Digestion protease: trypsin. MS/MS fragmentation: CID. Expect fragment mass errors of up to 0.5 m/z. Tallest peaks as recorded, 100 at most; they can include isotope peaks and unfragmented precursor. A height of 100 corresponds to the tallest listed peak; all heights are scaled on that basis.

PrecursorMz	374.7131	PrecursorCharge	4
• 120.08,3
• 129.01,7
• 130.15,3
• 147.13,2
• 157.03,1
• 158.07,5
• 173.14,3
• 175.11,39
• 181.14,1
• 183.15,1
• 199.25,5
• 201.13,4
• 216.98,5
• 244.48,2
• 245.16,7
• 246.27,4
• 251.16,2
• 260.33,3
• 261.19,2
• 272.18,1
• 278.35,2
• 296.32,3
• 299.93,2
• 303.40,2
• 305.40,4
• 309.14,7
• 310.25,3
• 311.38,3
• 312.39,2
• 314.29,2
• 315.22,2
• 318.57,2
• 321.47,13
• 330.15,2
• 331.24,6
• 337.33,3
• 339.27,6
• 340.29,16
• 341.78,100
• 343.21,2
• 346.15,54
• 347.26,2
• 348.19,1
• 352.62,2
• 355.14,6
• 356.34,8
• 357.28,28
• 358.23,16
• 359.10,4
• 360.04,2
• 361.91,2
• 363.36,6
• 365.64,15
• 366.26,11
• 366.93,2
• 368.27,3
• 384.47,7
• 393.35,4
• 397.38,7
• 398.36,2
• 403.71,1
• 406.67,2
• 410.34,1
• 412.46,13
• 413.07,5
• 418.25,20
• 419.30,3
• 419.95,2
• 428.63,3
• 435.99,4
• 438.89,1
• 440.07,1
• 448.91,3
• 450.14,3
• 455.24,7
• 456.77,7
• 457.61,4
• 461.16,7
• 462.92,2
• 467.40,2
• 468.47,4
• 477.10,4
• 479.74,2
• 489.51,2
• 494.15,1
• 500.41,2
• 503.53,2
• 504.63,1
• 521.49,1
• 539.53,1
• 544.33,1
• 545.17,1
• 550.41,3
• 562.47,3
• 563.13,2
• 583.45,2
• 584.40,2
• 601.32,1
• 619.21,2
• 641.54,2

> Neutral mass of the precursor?
1494.823 Da, found by subtracting 1.00728 from the m/z and multiplying the difference by 4.

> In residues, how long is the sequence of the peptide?
It has 13 residues.

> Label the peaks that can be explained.
147.13  y1 +K
321.47  y5²⁺
418.25  y11³⁺
245.16  b2 +DE
583.45  b5 +KPI
120.08  imm. F

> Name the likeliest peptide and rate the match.
DEKPIKGSPFHIK (prob. 99%)